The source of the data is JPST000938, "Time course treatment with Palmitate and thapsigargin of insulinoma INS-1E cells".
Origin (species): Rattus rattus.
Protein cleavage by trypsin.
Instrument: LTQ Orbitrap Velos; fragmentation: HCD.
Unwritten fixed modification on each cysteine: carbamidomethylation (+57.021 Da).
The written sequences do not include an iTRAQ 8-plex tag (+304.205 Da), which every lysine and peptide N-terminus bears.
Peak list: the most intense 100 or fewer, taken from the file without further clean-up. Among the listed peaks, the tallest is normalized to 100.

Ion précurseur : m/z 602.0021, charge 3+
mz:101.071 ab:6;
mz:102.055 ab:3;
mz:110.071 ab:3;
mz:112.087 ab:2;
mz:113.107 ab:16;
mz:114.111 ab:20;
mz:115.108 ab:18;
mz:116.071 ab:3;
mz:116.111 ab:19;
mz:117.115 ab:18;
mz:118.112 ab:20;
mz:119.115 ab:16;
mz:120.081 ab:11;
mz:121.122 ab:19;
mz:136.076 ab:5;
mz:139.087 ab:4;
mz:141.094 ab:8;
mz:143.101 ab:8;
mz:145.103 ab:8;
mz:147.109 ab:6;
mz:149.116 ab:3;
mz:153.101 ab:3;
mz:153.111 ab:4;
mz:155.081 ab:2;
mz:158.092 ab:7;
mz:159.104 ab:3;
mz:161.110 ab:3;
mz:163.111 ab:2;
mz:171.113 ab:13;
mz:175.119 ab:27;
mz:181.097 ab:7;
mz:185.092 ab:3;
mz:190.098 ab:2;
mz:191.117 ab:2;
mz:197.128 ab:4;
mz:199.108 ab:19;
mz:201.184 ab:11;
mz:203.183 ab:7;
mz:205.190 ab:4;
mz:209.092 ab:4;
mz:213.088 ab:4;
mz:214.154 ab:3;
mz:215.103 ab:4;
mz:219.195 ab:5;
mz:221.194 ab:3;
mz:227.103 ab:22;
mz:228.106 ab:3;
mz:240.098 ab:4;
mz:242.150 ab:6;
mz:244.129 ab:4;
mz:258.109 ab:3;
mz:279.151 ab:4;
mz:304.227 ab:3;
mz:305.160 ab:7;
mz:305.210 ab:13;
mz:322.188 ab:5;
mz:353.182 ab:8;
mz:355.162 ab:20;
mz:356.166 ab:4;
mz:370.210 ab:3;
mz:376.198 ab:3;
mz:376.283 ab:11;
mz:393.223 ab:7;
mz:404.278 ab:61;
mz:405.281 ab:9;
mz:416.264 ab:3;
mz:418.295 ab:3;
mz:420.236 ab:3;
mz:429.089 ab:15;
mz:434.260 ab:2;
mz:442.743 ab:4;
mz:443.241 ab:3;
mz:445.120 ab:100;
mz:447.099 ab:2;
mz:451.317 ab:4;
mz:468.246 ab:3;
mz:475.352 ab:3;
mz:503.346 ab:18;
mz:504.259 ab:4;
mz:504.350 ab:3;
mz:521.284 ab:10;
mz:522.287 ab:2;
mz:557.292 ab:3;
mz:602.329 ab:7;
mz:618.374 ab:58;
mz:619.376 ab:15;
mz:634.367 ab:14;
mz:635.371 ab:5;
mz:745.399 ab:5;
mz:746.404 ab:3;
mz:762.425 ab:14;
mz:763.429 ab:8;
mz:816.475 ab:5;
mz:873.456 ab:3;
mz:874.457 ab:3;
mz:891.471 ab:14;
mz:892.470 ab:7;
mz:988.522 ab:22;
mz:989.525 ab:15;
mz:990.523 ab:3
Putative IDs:
1. VVDPTPEQLQAFR (firm)
PTMs: only the fixed ones | Molecular formula: C74[13C]7H130N21[15N]O24 | Calculated monoisotopic mass: 1802.9834 Da | Error: +0.6 ppm | Intensity explained: 70% | Bonds covered: 11 of 12 | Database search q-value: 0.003 | Precursor neutral mass: 1802.984 Da | Residues whose order the peaks leave open: P4-T5
Interpreted peaks: 101.071 -> immonium Q, 102.055 -> immonium E, 112.087 -> immonium R-NH3, 113.107 -> reporter, 114.111 -> reporter, 115.108 -> reporter, 116.111 -> reporter, 117.115 -> reporter, 118.112 -> reporter, 119.115 -> reporter, 121.122 -> reporter, 158.092 -> y1-NH3, 171.113 -> int(PT-CO), 175.119 -> y1, 181.097 -> int(PT-H2O), 185.092 -> int(DP-CO), 199.108 -> int(PT), 209.092 -> int(PE-H2O), 213.088 -> int(DP), 214.154 -> int(QL-CO), 215.103 -> int(VD), 227.103 -> int(PE), 228.106 -> int(PE) iso1, 240.098 -> int(EQ-H2O), 242.150 -> int(QL), 258.109 -> int(EQ), 305.160 -> y2-NH3, 305.210 -> cleaved tag, 322.188 -> y2, 355.162 -> int(PEQ), 356.166 -> int(PEQ) iso1, 370.210 -> int(QLQ), 376.198 -> y3-NH3, 376.283 -> a1, 393.223 -> y3, 404.278 -> b1, 405.281 -> b1 iso1, 468.246 -> int(PEQL), 475.352 -> a2, 503.346 -> b2, 504.259 -> y4-NH3, 504.350 -> b2 iso1, 521.284 -> y4, 522.287 -> y4 iso1, 618.374 -> b3, 619.376 -> b3 iso1, 634.367 -> y5, 635.371 -> y5 iso1, 745.399 -> y6-NH3, 746.404 -> y6-NH3 iso1, 762.425 -> y6, 763.429 -> y6 iso1, 816.475 -> b5, 873.456 -> y7-H2O, 874.457 -> y7-H2O iso1, 891.471 -> y7, 892.470 -> y7 iso1, 988.522 -> y8, 989.525 -> y8 iso1, 990.523 -> y8 iso2